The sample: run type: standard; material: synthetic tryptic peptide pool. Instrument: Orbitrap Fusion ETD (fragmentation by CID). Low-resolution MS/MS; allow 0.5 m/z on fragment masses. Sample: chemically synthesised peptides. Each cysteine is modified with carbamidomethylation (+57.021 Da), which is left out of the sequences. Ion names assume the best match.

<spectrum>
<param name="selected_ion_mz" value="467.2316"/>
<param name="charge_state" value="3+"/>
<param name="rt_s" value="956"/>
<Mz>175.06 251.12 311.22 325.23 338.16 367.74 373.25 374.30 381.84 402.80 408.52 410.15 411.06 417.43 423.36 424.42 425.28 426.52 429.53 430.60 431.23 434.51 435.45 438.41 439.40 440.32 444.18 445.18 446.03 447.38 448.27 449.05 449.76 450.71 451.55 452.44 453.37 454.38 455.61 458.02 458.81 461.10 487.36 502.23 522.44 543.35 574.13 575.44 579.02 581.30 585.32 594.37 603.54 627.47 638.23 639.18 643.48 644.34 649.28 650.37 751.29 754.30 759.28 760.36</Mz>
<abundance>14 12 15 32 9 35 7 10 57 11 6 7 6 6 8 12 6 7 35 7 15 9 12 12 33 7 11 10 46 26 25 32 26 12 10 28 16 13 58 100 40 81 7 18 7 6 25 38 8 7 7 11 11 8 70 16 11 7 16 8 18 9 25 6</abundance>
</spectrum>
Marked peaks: 581.30 -> y5 | 638.23 -> y6 +G | 751.29 -> y7 +I | 449.76 -> y8^2 +F | 575.44 -> y10^2 +NH | 429.53 -> y11^3 +H | 251.12 -> b2 +LH | 502.23 -> b4 +NH | 649.28 -> b5 +F | 325.23 -> b5^2 | 381.84 -> b6^2 +I | 410.15 -> b7^2 +G | 627.47 -> b11^2 | 461.10 -> p-H2O^3 | 639.18 -> y6 iso1 | 650.37 -> b5 iso1
Possible sequences:
1. LHNHFIGEGM(+15.99)TK (99%)
Calculated monoisotopic mass: 1398.6714 Da | Intensity explained: 36% | Bond coverage: 7 of 11 | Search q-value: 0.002 | Measured neutral mass: 1398.673 Da